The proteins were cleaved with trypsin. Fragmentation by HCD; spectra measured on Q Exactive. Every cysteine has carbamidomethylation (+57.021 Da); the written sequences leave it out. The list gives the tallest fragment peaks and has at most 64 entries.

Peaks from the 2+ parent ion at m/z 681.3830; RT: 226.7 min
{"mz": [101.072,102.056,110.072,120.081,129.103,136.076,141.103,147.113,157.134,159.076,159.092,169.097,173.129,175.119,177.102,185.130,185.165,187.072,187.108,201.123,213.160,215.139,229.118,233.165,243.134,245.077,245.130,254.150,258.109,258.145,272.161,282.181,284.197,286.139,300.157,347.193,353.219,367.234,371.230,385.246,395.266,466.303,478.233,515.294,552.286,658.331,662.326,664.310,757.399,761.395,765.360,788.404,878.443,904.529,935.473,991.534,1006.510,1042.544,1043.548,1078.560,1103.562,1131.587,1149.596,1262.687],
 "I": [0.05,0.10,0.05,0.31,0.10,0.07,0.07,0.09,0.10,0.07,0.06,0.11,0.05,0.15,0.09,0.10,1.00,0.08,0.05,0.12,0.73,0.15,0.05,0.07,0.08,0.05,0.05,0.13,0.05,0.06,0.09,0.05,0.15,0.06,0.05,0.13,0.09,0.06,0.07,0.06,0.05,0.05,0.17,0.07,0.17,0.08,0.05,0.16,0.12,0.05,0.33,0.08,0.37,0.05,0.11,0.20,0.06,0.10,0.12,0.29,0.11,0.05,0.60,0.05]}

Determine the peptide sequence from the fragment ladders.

The precursor at m/z 681.3830, charge 2+, has a neutral mass of 1360.751 Da.

Beginning at water plus a proton (19.018), read the y ions from the C-terminus:
y1 147.113: +128.095 = K
y3 347.193: +200.080 = possibly A + E (order not shown)
y4 478.233: +131.040 = M
y5 664.310: +186.077 = W
y6 765.360: +101.050 = T
y7 878.443: +113.083 = L/I
y8 991.534: +113.091 = L/I
y9 1078.560: +87.026 = S
y10 1149.596: +71.036 = A
y11 1262.687: +113.091 = L/I
Whole peptide (MH+) minus the last y ion: 99.07 = V

With a proton (1.007) as the starting point, the b ladder from the N-terminus reads:
b2 213.160: +212.153 = possibly L/I + V (order not shown)
b3 284.197: +71.037 = A
b4 371.230: +87.033 = S

Partial sequence: VLASLLTWM<gap 200.080>K. Read L as L or I.

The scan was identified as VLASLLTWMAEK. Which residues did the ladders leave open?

Gap 200.080 -> AE (200.080)
The peptide's calculated mass is 1360.742 Da.

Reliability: secure, 99%
Peak assignments: 147.113 -> y1; 347.193 -> y3; 478.233 -> y4; 664.310 -> y5; 765.360 -> y6; 878.443 -> y7; 991.534 -> y8; 1078.560 -> y9; 1149.596 -> y10; 1262.687 -> y11; 213.160 -> b2; 284.197 -> b3; 371.230 -> b4; 129.103 -> y1-H2O; 258.145 -> y2-H2O; 1131.587 -> y10-H2O; 353.219 -> b4-H2O; 466.303 -> b5-H2O; 185.165 -> a2; 157.134 -> int LA-CO; 159.076 -> int AS; 173.129 -> int SL-CO; 185.130 -> int LA; 201.123 -> int SL; 215.139 -> int LT; 254.150 -> int LAS-H2O; 272.161 -> int LAS; 385.246 -> int LASL; 102.056 -> imm(E); 159.092 -> imm(W)